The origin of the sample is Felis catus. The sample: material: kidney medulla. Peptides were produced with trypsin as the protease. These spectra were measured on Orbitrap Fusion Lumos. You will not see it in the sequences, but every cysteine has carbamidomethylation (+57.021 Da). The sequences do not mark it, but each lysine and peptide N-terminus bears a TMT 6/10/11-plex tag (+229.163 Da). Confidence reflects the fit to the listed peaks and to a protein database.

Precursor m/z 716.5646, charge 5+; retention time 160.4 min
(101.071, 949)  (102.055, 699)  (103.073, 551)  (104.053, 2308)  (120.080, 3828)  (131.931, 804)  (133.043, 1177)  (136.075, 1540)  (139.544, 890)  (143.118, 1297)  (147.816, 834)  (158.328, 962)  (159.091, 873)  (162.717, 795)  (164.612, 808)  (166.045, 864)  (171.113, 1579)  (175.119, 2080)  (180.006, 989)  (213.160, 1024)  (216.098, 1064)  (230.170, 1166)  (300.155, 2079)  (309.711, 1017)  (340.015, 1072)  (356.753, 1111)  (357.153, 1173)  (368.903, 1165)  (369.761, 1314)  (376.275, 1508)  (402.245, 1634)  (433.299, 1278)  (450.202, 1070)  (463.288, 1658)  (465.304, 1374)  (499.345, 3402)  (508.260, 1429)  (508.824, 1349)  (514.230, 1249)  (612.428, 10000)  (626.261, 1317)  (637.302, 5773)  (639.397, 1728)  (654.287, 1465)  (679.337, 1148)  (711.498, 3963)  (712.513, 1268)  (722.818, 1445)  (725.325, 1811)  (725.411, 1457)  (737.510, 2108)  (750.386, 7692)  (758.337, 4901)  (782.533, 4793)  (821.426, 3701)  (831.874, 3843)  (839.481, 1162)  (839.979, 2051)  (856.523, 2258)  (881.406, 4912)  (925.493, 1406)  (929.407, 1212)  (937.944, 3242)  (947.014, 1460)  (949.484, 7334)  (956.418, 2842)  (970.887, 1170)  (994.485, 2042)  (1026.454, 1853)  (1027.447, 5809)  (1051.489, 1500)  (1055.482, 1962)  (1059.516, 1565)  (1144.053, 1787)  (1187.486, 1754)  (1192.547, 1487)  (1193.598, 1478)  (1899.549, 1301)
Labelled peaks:
175.12 → y1
450.20 → y8++
956.42 → y9
1055.48 → y10
1192.55 → y11
654.29 → y12++
722.82 → y13++
758.34 → y14++
831.87 → y15++
881.41 → y16++
937.94 → y17++
994.49 → y18++
1144.05 → y21++
508.26 → b2
637.30 → b3
750.39 → b4
821.43 → b5
949.48 → b6
1193.60 → b8
143.12 → GL-CO internal
171.11 → GL internal
213.16 → LV internal
216.10 → QS internal
300.16 → GLE internal
101.07 → imm(Q)
102.06 → imm(E)
104.05 → imm(M)
120.08 → imm(F)
136.08 → imm(Y)
230.17 → tag ion
First choice: YDELAQMLVGLELLVFAHDHVGHGQSEGER
Certainty: confident, 99%
Chemical formula: C155[13C]4H245N42[15N]O49S
Theoretical neutral mass: 3577.7827 Da
Precursor mass error: +1.1 ppm
Explained intensity: 48%
Bonds covered: 19 of 29
Protein match: Serine aminopeptidase S33 domain-containing protein (MGLL, A0ABI7WSU9)
Location: 101-130
Precursor neutral mass: 3577.787 Da
Residues the ladder does not order: Y1-D2, M7-L8, G10-E12, H23-E29